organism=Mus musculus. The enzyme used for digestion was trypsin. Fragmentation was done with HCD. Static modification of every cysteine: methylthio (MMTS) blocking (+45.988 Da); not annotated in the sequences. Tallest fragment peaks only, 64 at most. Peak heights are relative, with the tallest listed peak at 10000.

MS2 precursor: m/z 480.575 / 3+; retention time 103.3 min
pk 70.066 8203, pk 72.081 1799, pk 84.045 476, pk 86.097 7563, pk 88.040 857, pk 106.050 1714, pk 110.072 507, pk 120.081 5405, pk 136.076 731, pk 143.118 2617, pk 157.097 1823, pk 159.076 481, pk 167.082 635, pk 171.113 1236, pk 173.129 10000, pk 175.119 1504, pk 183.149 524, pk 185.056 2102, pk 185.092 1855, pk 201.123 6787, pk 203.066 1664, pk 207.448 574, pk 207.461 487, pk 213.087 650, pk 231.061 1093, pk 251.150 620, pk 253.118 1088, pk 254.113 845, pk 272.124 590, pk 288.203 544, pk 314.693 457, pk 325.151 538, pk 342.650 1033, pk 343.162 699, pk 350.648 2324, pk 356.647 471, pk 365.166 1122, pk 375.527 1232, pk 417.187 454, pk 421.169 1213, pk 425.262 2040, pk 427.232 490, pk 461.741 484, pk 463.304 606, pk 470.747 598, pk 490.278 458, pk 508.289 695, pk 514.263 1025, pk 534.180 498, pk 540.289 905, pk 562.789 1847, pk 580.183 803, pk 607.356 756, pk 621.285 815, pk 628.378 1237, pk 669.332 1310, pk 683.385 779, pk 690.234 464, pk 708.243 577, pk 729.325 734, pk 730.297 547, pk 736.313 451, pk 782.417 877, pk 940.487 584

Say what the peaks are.
y(1)+ (175.12), y(3)+ (421.17), y(5)+ (621.29), y(6)+ (736.31), y(7)++ (417.19), b(2)+ (251.15), b(5)+ (508.29), b(6)+ (607.36), b(5)-H2O+ (490.28), immonium P (70.07), immonium V (72.08), immonium L/I (86.10), immonium D (88.04), immonium H (110.07)

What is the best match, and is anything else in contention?
LHVSAVPDSLPCR
Match probability: 0.99
Also possible: none
Further peaks fit a co-eluting peptide: SLLPSSALEDHLR, charge 3, m/z 479.93; its peaks: b(2)+ (201.12), y(2)+ (288.20), y(3)+ (425.26), y(4)+ (540.29), y(5)+ (669.33), y(6)+ (782.42), y(8)+ (940.49)